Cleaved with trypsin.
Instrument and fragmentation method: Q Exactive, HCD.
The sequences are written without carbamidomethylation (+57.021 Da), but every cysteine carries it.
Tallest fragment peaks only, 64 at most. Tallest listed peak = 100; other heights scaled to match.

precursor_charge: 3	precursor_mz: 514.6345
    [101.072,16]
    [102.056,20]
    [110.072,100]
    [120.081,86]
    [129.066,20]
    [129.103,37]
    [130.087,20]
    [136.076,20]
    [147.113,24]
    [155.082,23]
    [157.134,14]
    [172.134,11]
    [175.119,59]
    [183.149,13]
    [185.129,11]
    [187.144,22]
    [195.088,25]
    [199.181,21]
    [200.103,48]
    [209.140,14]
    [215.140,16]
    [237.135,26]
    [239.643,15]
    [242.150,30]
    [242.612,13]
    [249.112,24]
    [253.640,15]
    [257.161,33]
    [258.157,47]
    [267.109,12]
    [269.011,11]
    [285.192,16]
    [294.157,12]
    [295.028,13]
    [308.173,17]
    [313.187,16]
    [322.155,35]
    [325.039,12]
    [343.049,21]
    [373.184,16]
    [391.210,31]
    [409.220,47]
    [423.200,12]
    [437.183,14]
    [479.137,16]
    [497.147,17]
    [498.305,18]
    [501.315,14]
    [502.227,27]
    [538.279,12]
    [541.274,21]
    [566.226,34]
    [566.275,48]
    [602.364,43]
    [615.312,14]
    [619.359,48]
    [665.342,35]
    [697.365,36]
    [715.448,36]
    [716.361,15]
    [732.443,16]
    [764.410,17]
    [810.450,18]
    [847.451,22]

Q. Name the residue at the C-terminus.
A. Lysine, symbol K.

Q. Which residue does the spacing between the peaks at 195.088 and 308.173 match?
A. The step is 113.085; leucine or isoleucine (L/I) has residue mass 113.084 and matches it.

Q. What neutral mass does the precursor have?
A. The expression (m/z − 1.00728) × 3 evaluates to 1540.882 Da.

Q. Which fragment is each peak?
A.
| m/z | ion |
|---|---|
| 147.113 | y1 +K |
| 541.274 | y4 +HEQ |
| 697.365 | y6 +GV |
| 810.450 | y7 +L |
| 195.088 | b2 +HG |
| 308.173 | b3 +L |
| 409.220 | b4 +T |
| 253.640 | b5++ +P |
| 619.359 | b6 +L |
| 732.443 | b7 +L |
| 501.315 | b10++ +LGV |
| 129.103 | y1-H2O |
| 130.087 | y1-NH3 |
| 257.161 | y2-H2O |
| 391.210 | b4-H2O |
| 294.157 | internal GVH |
| 423.200 | internal GVHE |
| 101.072 | immonium Q |
| 102.056 | immonium E |
| 110.072 | immonium H |

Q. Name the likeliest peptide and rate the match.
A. HGLTPLLLGVHEQK
Confidence: very high

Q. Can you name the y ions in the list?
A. y1, y4, y6 and y7.